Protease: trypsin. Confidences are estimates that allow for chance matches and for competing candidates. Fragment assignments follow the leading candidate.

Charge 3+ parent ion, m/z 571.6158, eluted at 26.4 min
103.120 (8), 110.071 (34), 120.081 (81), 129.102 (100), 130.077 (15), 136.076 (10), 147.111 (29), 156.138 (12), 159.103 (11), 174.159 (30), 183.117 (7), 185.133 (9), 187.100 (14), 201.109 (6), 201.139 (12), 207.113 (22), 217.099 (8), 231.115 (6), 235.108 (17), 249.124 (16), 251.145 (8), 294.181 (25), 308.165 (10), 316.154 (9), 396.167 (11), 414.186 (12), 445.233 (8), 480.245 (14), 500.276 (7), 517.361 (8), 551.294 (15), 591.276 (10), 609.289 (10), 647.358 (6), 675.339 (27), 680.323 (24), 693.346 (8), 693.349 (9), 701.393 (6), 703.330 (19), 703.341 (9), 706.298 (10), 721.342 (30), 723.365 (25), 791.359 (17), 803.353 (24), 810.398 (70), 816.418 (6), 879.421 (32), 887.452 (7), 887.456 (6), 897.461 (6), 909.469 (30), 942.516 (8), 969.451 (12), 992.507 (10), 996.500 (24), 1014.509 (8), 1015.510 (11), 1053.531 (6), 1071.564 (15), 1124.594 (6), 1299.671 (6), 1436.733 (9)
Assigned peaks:
* 147.111 = y1 +K
* 294.181 = y2 +F
* 480.245 = y4 +GE
* 609.289 = y5 +E
* 680.323 = y6 +A
* 879.421 = y8 +AQ
* 992.507 = y9 +L
* 1299.671 = y12 +LGH
* 1436.733 = y13 +H
* 721.342 = b6
* 129.102 = y1-H2O
* 591.276 = y5-H2O
* 791.359 = y7-NH3
* 396.167 = b3-H2O
* 703.330 = b6-H2O
* 816.418 = b7-H2O
* 887.452 = b8-H2O
* 1015.510 = b9-H2O
* 249.124 = a2
* 693.346 = a6
* 445.233 = internal HLGH
* 110.071 = immonium H
* 120.081 = immonium F
ID: EFHLGHLAQAEGEFK
Conf.: 99%
Elemental formula: C78H113N21O23
Matched intensity: 48%
Bond coverage: 9 of 14
Neutral mass: 1711.826 Da